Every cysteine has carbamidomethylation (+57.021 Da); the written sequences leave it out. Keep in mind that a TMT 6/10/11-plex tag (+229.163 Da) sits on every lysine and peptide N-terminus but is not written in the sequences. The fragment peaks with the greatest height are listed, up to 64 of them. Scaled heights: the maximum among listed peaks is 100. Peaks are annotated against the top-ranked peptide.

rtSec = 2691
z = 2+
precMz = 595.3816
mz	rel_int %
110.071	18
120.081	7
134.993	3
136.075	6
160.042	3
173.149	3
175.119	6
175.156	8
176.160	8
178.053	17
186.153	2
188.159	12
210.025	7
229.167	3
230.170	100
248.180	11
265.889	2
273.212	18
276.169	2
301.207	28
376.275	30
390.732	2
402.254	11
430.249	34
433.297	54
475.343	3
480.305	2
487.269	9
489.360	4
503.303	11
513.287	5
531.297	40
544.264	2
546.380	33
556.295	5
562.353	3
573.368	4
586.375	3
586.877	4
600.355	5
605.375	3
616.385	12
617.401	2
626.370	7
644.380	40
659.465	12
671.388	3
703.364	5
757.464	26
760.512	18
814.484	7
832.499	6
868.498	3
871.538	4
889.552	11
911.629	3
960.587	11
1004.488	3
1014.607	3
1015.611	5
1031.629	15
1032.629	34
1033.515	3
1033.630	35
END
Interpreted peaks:
- 230.170: tag ion
- 273.212: a1
- 301.207: b1
- 376.275: y1
- 402.254: a2
- 430.249: b2
- 433.297: y2
- 503.303: a3
- 513.287: b3-18
- 531.297: b3
- 546.380: y3
- 586.375: precursor-18^2
- 586.877: precursor-18^2 13C
- 616.385: a4
- 626.370: b4-18
- 644.380: b4
- 659.465: y4
- 757.464: b5
- 760.512: y5
- 814.484: b6
- 871.538: y6-18
- 889.552: y6
Proposed sequence: AETLIGK
ID confidence: firm
Close rivals: none
Calculated monoisotopic mass: 1188.7484 Da
Precursor error: +0.2 ppm
Explained intensity: 63%
Cleavages seen: 6 of 6
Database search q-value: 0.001
Neutral mass: 1188.749 Da
Order not fixed by the main ion series: none

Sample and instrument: Proteolysis: trypsin.